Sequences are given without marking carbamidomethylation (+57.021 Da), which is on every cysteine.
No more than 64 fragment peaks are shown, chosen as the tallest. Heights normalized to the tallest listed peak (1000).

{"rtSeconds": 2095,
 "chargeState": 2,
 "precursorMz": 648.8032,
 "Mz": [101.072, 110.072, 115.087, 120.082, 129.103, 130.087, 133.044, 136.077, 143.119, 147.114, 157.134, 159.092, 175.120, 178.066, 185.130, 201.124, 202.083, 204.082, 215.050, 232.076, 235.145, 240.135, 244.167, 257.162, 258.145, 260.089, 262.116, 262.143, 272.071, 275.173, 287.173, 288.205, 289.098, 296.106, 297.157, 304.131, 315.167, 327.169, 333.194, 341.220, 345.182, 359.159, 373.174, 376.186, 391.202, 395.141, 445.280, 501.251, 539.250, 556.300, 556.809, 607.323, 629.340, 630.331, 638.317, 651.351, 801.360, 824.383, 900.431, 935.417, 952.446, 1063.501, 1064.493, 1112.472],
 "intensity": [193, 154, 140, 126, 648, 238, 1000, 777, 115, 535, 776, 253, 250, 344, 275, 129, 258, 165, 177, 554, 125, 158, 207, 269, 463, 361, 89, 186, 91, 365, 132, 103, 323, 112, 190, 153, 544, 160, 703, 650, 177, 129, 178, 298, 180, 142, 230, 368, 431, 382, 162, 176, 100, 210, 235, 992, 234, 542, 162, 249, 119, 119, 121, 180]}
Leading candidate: ALCQGEVYNDK - 99%
Calculated monoisotopic mass: 1295.5816 Da
Mass error: +7.9 ppm
Cleavages seen: 8 of 10
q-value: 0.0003
Source protein: Uncharacterized protein (CAALFM_C205980CA, A0A1D8PHJ4)
Organism: Candida albicans
Residues the ladder does not order: A1-L2, G5-E6
Annotation: 133.04 -> Imm-C(cam) | 136.08 -> Imm-Y | 157.13 -> a2 | 129.10 -> y1-H2O | 824.38 -> y7 | 147.11 -> y1 | 539.25 -> y4 | 376.19 -> y3 | 185.13 -> b2 | 935.42 -> y8-NH3 | 130.09 -> y1-NH3 | 638.32 -> y5 | 101.07 -> Imm-Q | 262.14 -> y2 | 1112.47 -> y9 | 359.16 -> y3-NH3 | 952.45 -> y8
Likely also present: ACYVNADCPPK [z=2] - 232.08 -> b2 | 244.17 -> y2 | 341.22 -> y3 | 395.14 -> b3 | 501.25 -> y4 | 801.36 -> y7 | 900.43 -> y8 | 1063.50 -> y9

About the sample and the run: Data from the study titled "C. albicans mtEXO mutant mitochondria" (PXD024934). The origin of the sample is Candida albicans. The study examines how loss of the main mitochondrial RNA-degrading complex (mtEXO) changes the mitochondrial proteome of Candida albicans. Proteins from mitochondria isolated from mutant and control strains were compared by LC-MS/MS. Experimental condition: material: isolated mitochondria; extract: FASP trypsin digest. Digestion protease: trypsin. Fragmentation by HCD; spectra measured on LTQ Orbitrap Elite.